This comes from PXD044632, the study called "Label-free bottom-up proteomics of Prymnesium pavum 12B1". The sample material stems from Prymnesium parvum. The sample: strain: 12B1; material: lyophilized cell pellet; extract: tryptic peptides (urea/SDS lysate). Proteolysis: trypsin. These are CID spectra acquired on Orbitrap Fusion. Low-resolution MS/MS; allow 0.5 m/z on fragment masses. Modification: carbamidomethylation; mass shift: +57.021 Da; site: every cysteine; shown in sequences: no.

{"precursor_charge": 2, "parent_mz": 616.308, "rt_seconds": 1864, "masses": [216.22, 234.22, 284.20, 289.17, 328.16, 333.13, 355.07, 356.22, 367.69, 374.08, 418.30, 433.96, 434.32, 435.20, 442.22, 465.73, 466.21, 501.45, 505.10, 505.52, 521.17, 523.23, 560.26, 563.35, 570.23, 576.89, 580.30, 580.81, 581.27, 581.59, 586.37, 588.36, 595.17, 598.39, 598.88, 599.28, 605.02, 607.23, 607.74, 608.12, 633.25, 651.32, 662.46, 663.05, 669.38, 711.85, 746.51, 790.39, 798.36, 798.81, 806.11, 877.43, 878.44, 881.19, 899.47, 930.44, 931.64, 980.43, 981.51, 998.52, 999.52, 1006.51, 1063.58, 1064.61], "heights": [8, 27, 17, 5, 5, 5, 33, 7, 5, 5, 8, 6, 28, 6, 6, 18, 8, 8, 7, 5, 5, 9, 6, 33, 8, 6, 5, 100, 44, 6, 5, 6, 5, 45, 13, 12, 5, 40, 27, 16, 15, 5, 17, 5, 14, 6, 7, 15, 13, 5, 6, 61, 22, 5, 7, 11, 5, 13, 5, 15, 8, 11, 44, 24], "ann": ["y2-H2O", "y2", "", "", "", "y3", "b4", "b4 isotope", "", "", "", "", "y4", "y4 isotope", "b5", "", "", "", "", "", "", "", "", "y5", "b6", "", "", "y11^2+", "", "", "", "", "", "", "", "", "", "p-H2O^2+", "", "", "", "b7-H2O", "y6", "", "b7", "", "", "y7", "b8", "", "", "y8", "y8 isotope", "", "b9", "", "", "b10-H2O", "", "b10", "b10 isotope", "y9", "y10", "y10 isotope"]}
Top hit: APGESQVETVSK
Estimated probability: 99%
Other contenders: none in contention
Mods: none
Explained intensity: 60%
Bonds covered: 10 of 11
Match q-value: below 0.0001
Protein match: Dolichol kinase (AB1Y20_018950, A0AB34JRT6)
Order not shown by the fragments: S11-K12